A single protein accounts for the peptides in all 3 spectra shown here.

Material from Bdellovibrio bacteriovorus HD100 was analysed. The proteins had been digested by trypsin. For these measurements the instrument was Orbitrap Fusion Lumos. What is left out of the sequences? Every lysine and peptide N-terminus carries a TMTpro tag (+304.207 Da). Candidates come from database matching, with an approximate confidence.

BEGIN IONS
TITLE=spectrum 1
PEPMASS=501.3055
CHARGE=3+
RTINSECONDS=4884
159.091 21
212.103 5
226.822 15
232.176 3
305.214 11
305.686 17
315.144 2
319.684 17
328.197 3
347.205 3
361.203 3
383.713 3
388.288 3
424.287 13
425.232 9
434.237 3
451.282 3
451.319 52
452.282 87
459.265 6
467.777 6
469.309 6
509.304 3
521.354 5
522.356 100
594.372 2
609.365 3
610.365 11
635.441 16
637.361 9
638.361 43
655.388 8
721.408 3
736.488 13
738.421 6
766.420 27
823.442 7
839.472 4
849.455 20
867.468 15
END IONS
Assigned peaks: 451.319 y1 | 522.356 y2 | 635.441 y3 | 736.488 y4 | 452.282 b1 | 638.361 b2 | 766.420 b3 | 867.468 b4 | 849.455 b4-18 | 424.287 a1 | 610.365 a2 | 738.421 a3 | 839.472 a4 | 315.144 int WQ | 159.091 imm(W) | 305.214 cleaved tag
Rank 1: FWQTLAK (confidence 0.99)

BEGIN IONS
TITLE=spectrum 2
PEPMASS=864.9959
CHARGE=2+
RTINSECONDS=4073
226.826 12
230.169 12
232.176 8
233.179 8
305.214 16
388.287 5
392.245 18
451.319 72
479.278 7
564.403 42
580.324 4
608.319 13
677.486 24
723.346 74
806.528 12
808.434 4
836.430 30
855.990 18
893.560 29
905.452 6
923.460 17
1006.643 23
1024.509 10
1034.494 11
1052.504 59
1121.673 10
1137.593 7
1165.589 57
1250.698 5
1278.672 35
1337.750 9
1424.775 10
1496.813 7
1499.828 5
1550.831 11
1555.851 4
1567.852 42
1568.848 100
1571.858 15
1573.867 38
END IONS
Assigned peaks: 451.319 y1 | 564.403 y2 | 677.486 y3 | 806.528 y4 | 893.560 y5 | 1006.643 y6 | 1121.673 y7 | 1337.750 y9 | 392.245 b1 | 479.278 b2 | 608.319 b3 | 723.346 b4 | 836.430 b5 | 923.460 b6 | 1052.504 b7 | 1165.589 b8 | 1278.672 b9 | 905.452 b6-18 | 1034.494 b7-18 | 580.324 a3 | 808.434 a5 | 1024.509 a7 | 1137.593 a8 | 855.990 precursor-18^2 | 305.214 cleaved tag
Rank 1: SSEDISEIIK (confidence 0.99)

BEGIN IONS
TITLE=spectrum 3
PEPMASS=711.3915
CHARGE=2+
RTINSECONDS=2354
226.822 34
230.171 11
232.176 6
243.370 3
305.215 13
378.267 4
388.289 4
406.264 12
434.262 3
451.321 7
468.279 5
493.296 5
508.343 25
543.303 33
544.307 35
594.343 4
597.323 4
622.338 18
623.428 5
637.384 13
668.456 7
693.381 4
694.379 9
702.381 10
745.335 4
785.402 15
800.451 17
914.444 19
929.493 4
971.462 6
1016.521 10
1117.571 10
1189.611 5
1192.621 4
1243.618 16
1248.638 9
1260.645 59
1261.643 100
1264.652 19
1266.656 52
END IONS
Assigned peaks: 451.321 y1 | 508.343 y2 | 637.384 y3 | 800.451 y4 | 929.493 y5 | 1016.521 y6 | 406.264 b1 | 493.296 b2 | 622.338 b3 | 785.402 b4 | 914.444 b5 | 971.462 b6 | 378.267 a1 | 594.343 a3 | 305.215 cleaved tag
Rank 1: TSEYEGK (confidence 0.99)

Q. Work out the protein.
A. Methyl-accepting chemotaxis protein (mcpA, Q6MJE7).

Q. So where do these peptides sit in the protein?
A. FWQTLAK (106-112), TSEYEGK (163-169), SSEDISEIIK (556-565).

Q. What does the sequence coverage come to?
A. The protein has 716 residues and they cover 24 of them (3%).